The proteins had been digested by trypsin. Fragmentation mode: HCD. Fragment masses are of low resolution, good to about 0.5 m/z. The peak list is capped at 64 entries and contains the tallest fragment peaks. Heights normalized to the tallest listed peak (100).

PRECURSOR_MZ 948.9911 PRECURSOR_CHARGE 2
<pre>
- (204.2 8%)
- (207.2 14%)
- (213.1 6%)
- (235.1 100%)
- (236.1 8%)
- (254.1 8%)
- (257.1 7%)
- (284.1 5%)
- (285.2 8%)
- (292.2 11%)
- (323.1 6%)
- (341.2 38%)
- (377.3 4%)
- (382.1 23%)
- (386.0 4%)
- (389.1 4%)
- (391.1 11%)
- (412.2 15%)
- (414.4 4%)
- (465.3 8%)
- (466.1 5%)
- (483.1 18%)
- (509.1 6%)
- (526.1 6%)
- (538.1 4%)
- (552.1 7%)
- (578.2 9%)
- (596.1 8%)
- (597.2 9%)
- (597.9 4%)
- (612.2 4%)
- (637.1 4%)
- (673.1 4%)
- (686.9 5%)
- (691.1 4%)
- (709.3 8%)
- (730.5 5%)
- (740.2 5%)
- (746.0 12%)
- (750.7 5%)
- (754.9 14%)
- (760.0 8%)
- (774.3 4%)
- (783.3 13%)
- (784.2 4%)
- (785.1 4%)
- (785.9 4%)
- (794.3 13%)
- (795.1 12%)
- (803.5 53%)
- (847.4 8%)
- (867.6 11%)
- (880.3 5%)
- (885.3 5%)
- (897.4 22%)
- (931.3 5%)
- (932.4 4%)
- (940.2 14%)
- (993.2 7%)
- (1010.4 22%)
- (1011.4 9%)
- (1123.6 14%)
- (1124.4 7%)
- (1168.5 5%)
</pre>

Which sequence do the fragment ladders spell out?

Neutral mass 1895.968 Da (precursor m/z 948.9911, 2+).

y ladder, read from the C-terminal end, beginning with water plus a proton (19.018):
y2 204.2: +185.2 = tentatively A + N, or G + K/Q, order unknown
y3 341.2: +137.0 = H
y4 412.2: +71.0 = A
y5 483.1: +70.9 = A
y6 597.2: +114.1 = N
y ion 783.3: +186.1 = tentatively W, or A + D, or E + G, or S + V, order unknown
y ion 897.4: +114.1 = N
y ion 1010.4: +113.0 = L/I
y ion 1123.6: +113.2 = L/I
Gap from the last y ion to MH+: 773.4 = an unassigned stretch

In the b series, reading runs from the N-terminus and begins at a proton (1.007):
b2 292.2: +291.2 = tentatively C(+57.02) + M, or K/Q + Y, order unknown
b3 389.1: +96.9 = P
b4 526.1: +137.0 = H
b5 673.1: +147.0 = F
b6 774.3: +101.2 = T

From these steps alone: <gap 291.2>PHFTLLN<gap 186.1>NAAH<gap 185.2>. L stands for leucine or isoleucine, which have the same mass.

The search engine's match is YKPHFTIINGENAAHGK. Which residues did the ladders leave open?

291.2: YK, 291.158 by calculation
186.1: GE, 186.064 by calculation
185.2: GK, 185.116 by calculation
The whole peptide comes to 1895.964 Da, against 1895.968 measured.

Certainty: 99%
Marked peaks:
- 204.2: y2
- 292.2: b2
- 323.1: y3-18
- 341.2: y3
- 389.1: b3
- 412.2: y4
- 465.3: y5-18
- 483.1: y5
- 509.1: b4-17
- 526.1: b4
- 597.2: y6
- 673.1: b5
- 709.3: y7-17
- 746.0: y14-18^2
- 754.9: y14^2
- 774.3: b6
- 783.3: y8
- 784.2: y8 13C
- 803.5: y15^2
- 847.4: b15^2
- 867.6: y16^2
- 880.3: y9-17
- 897.4: y9
- 940.2: precursor-18^2
- 1010.4: y10
- 1011.4: y10 13C
- 1123.6: y11
- 1124.4: y11 13C